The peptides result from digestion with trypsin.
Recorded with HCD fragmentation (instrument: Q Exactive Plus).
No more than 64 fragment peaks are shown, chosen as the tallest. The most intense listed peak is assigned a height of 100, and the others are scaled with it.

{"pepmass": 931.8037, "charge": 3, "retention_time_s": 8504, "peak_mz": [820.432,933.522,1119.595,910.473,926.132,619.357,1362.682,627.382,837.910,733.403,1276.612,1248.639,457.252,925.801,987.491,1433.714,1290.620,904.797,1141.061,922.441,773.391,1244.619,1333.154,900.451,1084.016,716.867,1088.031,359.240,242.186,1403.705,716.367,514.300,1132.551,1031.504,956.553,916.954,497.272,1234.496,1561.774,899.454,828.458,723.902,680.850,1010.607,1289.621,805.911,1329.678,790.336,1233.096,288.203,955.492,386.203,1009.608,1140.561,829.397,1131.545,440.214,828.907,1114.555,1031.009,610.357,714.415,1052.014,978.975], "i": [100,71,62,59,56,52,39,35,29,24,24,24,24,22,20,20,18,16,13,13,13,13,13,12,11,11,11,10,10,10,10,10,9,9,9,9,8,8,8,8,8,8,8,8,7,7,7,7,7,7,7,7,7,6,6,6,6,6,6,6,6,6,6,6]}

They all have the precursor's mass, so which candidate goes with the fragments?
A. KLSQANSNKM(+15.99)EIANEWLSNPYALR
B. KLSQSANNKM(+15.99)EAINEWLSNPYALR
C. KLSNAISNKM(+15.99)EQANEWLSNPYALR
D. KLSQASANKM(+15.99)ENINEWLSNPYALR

C
Match counts for b and y ions: 21 for A, 19 for B, 29 for C and 19 for D.

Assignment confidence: very strong, 99%
Peak annotations: 288.20 (y_2), 359.24 (y_3), 619.36 (y_5), 733.40 (y_6), 820.43 (y_7), 933.52 (y_8), 1119.60 (y_9), 1248.64 (y_10), 1362.68 (y_11), 1433.71 (y_12), 1561.77 (y_13), 1084.02 (y_18++), 1140.56 (y_19++), 1233.10 (y_21++), 1276.61 (y_22++), 1333.15 (y_23++), 242.19 (b_2), 514.30 (b_5), 627.38 (b_6), 714.42 (b_7), 828.46 (b_8), 956.55 (b_9), 680.85 (b_12++), 716.37 (b_13++), 773.39 (b_14++), 837.91 (b_15++), 987.49 (b_17++), 1031.01 (b_18++), 1088.03 (b_19++), 1031.50 (y_17-H2O++), 1052.01 (y_18-CH4SO++), 1131.55 (y_19-H2O++), 1244.62 (y_22-CH4SO++), 497.27 (b_5-NH3), 610.36 (b_6-NH3), 828.91 (b_15-H2O++), 829.40 (b_15-NH3++), 922.44 (b_16-NH3++), 978.98 (b_17-NH3++), 910.47 (parent-CH4SO+++), 925.80 (parent-H2O+++), 926.13 (parent-NH3+++), 386.20 (internal LSNA), 716.87 (b_13++ isotope), 1141.06 (y_19++ isotope)